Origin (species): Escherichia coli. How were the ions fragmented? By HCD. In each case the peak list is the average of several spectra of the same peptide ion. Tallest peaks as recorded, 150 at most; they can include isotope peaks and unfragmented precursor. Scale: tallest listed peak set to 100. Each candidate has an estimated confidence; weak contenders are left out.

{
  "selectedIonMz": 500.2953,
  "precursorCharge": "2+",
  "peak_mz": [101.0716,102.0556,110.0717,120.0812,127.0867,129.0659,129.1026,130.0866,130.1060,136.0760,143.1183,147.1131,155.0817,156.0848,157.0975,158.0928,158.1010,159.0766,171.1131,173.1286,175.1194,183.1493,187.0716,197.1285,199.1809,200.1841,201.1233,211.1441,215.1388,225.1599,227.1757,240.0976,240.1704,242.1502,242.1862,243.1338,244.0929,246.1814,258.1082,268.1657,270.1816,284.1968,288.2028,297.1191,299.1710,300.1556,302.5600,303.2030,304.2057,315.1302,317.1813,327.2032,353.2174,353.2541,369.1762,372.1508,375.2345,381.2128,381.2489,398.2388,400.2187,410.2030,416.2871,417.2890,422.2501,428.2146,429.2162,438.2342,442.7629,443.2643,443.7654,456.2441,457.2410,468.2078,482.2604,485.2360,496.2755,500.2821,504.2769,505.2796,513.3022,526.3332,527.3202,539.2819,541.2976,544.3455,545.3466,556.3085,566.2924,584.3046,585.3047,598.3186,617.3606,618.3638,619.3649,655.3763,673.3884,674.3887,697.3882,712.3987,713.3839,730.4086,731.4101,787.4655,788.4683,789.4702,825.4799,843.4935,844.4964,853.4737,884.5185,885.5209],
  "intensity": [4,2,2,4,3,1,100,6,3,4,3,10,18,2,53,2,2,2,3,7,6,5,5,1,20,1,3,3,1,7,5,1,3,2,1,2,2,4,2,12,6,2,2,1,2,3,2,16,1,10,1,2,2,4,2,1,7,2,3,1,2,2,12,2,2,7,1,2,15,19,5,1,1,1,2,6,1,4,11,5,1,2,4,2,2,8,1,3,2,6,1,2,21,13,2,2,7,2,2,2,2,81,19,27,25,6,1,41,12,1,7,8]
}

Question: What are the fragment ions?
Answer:
- 101.0716: immonium Q
- 102.0556: immonium E
- 129.1026: a1
- 130.0866: y1-NH3
- 130.1060: a1 isotope
- 143.1183: int IG-CO
- 147.1131: y1
- 157.0975: b1
- 158.1010: b1 isotope
- 159.0766: int GE-CO
- 171.1131: int IG
- 187.0716: int GE
- 240.0976: int EQ-H2O
- 242.1502: int QL
- 242.1862: a2
- 246.1814: y2
- 258.1082: int EQ
- 270.1816: b2
- 297.1191: int GEQ-H2O
- 299.1710: int QLG
- 300.1556: int IGE
- 303.2030: y3
- 304.2057: y3 isotope
- 315.1302: int GEQ
- 327.2032: b3
- 398.2388: int QLGV
- 416.2871: y4
- 417.2890: y4 isotope
- 422.2501: y8++
- 428.2146: int IGEQ
- 429.2162: int IGEQ isotope
- 438.2342: b4-H2O
- 456.2441: b4
- 527.3202: y5-NH3
- 544.3455: y5
- 545.3466: y5 isotope
- 556.3085: a5
- 566.2924: b5-H2O
- 584.3046: b5
- 585.3047: b5 isotope
- 655.3763: y6-H2O
- 673.3884: y6
- 674.3887: y6 isotope
- 697.3882: b6
- 712.3987: y7-H2O
- 713.3839: y7-NH3
- 730.4086: y7
- 731.4101: y7 isotope
- 825.4799: y8-H2O
- 843.4935: y8
- 844.4964: y8 isotope
- 853.4737: b8

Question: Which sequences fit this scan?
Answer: {"[+43.0058]-IIGEQLGVK": 0.99}

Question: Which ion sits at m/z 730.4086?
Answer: The peak at m/z 730.4086 is the ion y7, which here means the last 7 residues (GEQLGVK), charge 1+.

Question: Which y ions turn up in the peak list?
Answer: y1, y2, y3, y4, y5, y6, y7 and y8.

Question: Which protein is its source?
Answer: Acyl carrier protein (acpP, P0A6A8), residues 11 to 19.